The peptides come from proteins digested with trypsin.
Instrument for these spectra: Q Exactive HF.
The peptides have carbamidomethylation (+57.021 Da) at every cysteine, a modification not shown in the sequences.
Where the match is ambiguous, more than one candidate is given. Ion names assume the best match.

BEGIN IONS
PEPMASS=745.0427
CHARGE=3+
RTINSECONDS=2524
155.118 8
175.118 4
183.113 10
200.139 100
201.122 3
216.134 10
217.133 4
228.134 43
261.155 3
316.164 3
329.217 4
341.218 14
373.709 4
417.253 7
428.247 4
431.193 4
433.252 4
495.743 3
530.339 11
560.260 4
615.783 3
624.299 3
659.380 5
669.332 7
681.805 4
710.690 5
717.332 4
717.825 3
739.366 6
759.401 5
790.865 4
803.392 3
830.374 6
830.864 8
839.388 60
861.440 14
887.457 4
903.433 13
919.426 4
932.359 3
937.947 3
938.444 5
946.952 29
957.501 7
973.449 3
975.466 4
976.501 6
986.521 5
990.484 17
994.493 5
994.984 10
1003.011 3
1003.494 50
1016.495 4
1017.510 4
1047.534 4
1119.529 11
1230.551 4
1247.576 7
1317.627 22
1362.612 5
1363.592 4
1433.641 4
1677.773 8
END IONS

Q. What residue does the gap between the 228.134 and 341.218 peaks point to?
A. That is a gap of 113.084, so it matches leucine or isoleucine (L/I) (residue mass 113.084).

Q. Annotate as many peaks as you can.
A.
261.155 → y2 +NK
417.253 → y3 +R
530.339 → y4 +I
659.380 → y5 +E
373.709 → y6 2+ +S
861.440 → y7 +D
990.484 → y8 +E
495.743 → y8 2+
1119.529 → y9 +E
560.260 → y9 2+
1247.576 → y10 +Q
624.299 → y10 2+
1362.612 → y11 +D
681.805 → y11 2+
1433.641 → y12 +A
717.332 → y12 2+
790.865 → y13 2+ +F
1677.773 → y14 +P
839.388 → y14 2+
903.433 → y15 2+ +K
946.952 → y16 2+ +S
1003.494 → y17 2+ +L
669.332 → y17 3+
228.134 → b2 +NI
341.218 → b3 +L
428.247 → b4 +S
986.521 → b9
973.449 → y8-NH3
1230.551 → y10-NH3
615.783 → y10-NH3 2+
830.374 → y14-H2O 2+
830.864 → y14-NH3 2+
937.947 → y16-H2O 2+
938.444 → y16-NH3 2+
994.493 → y17-H2O 2+
994.984 → y17-NH3 2+
200.139 → a2
739.366 → prec-NH3 3+
183.113 → internal LS-H2O
201.122 → internal LS
216.134 → internal SK
316.164 → internal PFA
329.217 → internal LSK
431.193 → internal PFAD

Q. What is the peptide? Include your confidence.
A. NILSKPFADQEEDSEIRNK
Reliability: 0.99